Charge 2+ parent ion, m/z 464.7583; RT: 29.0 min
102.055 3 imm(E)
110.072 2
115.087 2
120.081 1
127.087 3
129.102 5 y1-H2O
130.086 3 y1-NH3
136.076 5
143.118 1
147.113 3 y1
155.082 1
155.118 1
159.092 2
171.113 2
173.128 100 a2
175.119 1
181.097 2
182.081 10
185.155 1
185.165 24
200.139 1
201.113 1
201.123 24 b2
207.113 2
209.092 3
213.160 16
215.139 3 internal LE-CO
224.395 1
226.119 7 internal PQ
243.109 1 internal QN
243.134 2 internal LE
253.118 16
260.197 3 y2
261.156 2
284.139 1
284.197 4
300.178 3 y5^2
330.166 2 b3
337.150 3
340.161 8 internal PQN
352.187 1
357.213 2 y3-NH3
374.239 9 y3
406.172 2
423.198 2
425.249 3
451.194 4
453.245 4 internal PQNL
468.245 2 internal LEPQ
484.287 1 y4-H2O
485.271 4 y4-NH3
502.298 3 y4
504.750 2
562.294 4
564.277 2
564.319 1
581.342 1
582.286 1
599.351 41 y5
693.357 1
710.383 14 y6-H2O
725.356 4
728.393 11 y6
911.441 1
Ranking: {"SLEPQNLK": 0.99}
PTMs: none
Elemental formula: C40H69N11O14
Calculated monoisotopic mass: 927.5025 Da
Error: -0.5 ppm
Bonds covered: 6 of 7

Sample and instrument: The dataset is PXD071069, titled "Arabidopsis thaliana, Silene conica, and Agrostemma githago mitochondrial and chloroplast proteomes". Recorded for this sample: organism: Arabidopsis thaliana; strain: Col-0; material: purified chloroplasts from rosette leaves; time: about 9 weeks after sowing; medium: potting mix, short day (10 h light); extract: PreOmics iST lysis, S-trap tryptic digest. Protein cleavage by trypsin. Mass spectrometer Q Exactive HF, fragmentation HCD.